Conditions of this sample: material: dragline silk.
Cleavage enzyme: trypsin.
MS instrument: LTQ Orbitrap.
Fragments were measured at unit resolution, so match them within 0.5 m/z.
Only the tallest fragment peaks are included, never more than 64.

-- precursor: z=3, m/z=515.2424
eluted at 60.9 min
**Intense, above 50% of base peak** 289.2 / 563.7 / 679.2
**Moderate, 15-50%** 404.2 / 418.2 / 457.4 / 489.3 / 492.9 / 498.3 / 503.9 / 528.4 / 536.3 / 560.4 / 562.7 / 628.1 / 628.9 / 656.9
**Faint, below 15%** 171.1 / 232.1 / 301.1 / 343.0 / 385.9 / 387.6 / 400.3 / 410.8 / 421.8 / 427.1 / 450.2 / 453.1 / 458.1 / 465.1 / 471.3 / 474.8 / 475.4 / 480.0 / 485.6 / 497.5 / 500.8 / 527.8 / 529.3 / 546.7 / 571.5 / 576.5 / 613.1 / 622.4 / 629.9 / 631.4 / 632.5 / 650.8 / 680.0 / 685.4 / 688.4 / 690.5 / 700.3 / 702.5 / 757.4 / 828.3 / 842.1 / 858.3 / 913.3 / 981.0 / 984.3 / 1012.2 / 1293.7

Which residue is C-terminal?
Arginine, symbol R.

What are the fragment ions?
232.1 is y2 | 289.2 is y3 | 418.2 is y4 | 489.3 is y5 | 560.4 is y6 | 631.4 is y7 | 702.5 is y8 | 700.3 is b9 | 421.8 is b11^2 | 913.3 is b12 | 984.3 is b13 | 492.9 is b13^2 | 528.4 is b14^2 | 563.7 is b15^2 | 656.9 is b17^2 | 400.3 is y4-H2O | 471.3 is y5-H2O | 457.4 is b12^2 or y11-H2O^2 | 685.4 is b18^2 or y8-NH3 | 632.5 is y7 isotope

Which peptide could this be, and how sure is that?
GPGGESGASAAAAAAEGGR [99%]

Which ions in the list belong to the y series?
y2, y3, y4, y5, y6, y7 and y8.